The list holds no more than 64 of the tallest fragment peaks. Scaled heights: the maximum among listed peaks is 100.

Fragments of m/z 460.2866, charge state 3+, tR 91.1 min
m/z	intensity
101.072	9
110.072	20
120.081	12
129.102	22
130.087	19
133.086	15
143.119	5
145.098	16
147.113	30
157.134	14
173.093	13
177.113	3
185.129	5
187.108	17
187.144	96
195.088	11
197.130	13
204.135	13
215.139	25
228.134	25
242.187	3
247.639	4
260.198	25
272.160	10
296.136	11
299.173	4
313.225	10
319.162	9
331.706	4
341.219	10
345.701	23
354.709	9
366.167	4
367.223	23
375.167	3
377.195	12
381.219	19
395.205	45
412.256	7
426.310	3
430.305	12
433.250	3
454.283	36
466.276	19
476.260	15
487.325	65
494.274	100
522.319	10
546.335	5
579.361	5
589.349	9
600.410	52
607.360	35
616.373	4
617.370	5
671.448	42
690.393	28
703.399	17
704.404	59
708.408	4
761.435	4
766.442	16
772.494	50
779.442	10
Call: HGTVVLTALGGILK (confidence 99%)
Backbone bonds with an ion: 12 of 13; Protein's organism: Equus caballus; Observed mass: 1377.838 Da; Order taken from the database: H1-G2
Assigned peaks:
y1: 147.113
y2: 260.198
y3++: 187.144
y4: 430.305
y5: 487.325
y6: 600.410
y7: 671.448
y8: 772.494
b2: 195.088
b3: 296.136
b4: 395.205
b5: 494.274
b5++: 247.639
b6: 607.360
b7: 708.408
b7++: 354.709
b8: 779.442
y1-H2O: 129.102
y1-NH3: 130.087
y2-H2O: 242.187
b4-H2O: 377.195
b5-H2O: 476.260
b6-H2O: 589.349
b7-H2O: 690.393
b7-H2O++: 345.701
b8-H2O: 761.435
b8-H2O++: 381.219
b10-H2O++: 466.276
a6: 579.361
p-H2O+++: 454.283
int. TA-CO: 145.098
int. AL-CO: 157.134
int. TA: 173.093
int. AL: 185.129
int. LT-H2O: 197.130
int. LT: 215.139
int. LGG: 228.134
int. ALGG: 299.173
int. LGGI: 341.219
imm(H): 110.072

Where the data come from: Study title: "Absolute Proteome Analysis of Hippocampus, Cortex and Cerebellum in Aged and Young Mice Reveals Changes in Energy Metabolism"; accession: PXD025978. The sample under study is from Mus musculus. Sample conditions: strain: C57BL/10J; extract: SDS lysate, MED FASP LysC and trypsin digest. Protein digestion was performed with trypsin. Fragmentation: HCD; instrument: Q Exactive HF.